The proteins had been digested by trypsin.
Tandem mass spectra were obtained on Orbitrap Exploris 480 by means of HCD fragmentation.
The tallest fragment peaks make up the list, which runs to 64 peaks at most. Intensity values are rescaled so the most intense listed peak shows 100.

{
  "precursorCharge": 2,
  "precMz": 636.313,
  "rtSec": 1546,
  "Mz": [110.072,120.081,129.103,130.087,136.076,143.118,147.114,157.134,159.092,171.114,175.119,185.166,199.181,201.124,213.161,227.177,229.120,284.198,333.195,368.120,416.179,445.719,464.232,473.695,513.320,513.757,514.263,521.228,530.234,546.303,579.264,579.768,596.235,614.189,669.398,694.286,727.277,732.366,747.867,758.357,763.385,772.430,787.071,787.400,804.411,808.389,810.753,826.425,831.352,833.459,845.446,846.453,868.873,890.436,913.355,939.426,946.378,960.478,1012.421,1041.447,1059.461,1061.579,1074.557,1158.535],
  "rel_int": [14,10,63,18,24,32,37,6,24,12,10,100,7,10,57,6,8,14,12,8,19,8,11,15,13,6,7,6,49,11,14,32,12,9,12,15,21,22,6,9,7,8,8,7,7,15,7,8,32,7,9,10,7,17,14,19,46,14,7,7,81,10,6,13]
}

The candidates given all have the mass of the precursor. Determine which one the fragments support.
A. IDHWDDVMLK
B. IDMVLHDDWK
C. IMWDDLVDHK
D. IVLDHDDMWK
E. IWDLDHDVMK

It is D, IVLDHDDMWK. Counting the matched b and y ions gives 5 for A, 6 for B, 3 for C, 16 for D and 3 for E.

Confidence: 99%
Annotation: 110.072: imm H; 129.103: y1-H2O; 130.087: y1-NH3; 147.114: y1; 159.092: imm W; 185.166: a2; 201.124: int. LD-CO; 213.161: b2; 229.120: int. LD; 333.195: y2; 368.120: int. DHD; 416.179: y6++; 464.232: y3; 473.695: y7++; 521.228: y8-H2O++; 530.234: y8++; 579.264: y4; 579.768: y9++; 694.286: y5; 808.389: b7; 831.352: y6; 939.426: b8; 946.378: y7; 1041.447: y8-H2O; 1059.461: y8; 1158.535: y9
Likely also present: KAVIGEAYLDLGEGDKAR, 3+, precursor 635.68. Ions: 175.119: y1; 546.303: y5; 669.398: b7; 732.366: y7; 845.446: y8; 960.478: y9